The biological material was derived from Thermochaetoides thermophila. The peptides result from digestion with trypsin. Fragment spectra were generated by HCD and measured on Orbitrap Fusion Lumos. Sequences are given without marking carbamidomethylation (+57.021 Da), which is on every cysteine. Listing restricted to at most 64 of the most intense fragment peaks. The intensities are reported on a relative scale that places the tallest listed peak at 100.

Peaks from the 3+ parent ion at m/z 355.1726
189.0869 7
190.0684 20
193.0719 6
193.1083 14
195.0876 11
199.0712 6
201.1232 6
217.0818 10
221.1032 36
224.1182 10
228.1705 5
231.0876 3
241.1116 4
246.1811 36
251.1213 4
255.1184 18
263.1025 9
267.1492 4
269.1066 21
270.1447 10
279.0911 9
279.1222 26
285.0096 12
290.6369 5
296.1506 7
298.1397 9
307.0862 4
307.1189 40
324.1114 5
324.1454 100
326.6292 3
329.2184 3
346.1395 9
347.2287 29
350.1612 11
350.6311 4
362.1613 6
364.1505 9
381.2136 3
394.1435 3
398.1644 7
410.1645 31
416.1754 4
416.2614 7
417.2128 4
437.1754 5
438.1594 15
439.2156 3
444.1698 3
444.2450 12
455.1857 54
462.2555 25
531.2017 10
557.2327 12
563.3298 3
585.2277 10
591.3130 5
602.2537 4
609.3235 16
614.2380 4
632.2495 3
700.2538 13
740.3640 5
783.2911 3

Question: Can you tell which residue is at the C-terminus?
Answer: That is lysine (K).

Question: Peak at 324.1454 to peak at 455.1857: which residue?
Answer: The spacing of 131.0403 matches methionine (M), whose residue mass is 131.0405.

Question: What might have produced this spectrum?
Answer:
  WHMFDTVK 99%

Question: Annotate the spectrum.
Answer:
- y2-H2O, 228.17
- y2, 246.18
- a2, 296.15
- b2, 324.15
- y3-H2O, 329.22
- FDT-H2O internal, 346.14
- y3, 347.23
- FDT internal, 364.15
- MFD internal, 394.14
- HMF internal, 416.18
- b3-H2O, 437.18
- y7++, 439.22
- y4-H2O, 444.25
- b3, 455.19
- y4, 462.26
- HMFD internal, 531.20
- y5-H2O, 591.31
- b4, 602.25
- y5, 609.32
- y6, 740.36

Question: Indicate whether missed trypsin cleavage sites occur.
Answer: There are none.

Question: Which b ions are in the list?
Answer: b2, b3 and b4.

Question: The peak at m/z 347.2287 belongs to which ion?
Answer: The signal at m/z 347.2287 is annotated y3: the last 3 residues (TVK), charge 1+.